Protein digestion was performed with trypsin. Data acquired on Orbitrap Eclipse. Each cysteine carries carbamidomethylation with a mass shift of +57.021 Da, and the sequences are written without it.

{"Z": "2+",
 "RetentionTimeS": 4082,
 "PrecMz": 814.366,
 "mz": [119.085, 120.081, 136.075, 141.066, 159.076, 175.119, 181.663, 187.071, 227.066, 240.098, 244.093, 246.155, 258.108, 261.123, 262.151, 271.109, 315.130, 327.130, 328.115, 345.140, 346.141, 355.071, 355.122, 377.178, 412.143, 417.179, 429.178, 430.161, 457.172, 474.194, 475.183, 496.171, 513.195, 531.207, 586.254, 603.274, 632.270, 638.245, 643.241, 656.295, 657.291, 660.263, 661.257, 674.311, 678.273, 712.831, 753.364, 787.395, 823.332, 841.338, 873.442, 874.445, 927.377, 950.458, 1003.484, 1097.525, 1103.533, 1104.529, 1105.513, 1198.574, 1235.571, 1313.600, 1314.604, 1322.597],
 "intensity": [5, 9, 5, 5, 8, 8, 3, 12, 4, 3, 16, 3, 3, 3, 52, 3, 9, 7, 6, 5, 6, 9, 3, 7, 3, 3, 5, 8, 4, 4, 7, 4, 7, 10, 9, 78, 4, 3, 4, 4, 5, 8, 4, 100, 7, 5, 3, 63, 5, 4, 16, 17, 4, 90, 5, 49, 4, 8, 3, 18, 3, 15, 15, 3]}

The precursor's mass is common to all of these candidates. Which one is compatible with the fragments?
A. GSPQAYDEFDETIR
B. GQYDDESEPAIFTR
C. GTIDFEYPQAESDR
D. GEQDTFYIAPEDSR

D, GEQDTFYIAPEDSR. b and y ions that find a matching peak: 1 for A, 1 for B, 3 for C and 16 for D.

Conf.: high
Explained peaks:
imm F 120.081
imm Y 136.075
a2 159.076
y1 175.119
b2 187.071
internal EQ-H2O 240.098
internal QD 244.093
internal EQ 258.108
y2 262.151
b3 315.130
internal QDT-H2O 327.130
internal QDT 345.140
y3 377.178
b4-H2O 412.143
b4 430.161
b5-H2O 513.195
b5 531.207
y5 603.274
y6-H2O 656.295
b6-H2O 660.263
y6 674.311
b6 678.273
y7 787.395
b7-H2O 823.332
b7 841.338
y8 950.458
y9 1097.525
y10 1198.574
y11 1313.600
y11 isotope 1314.604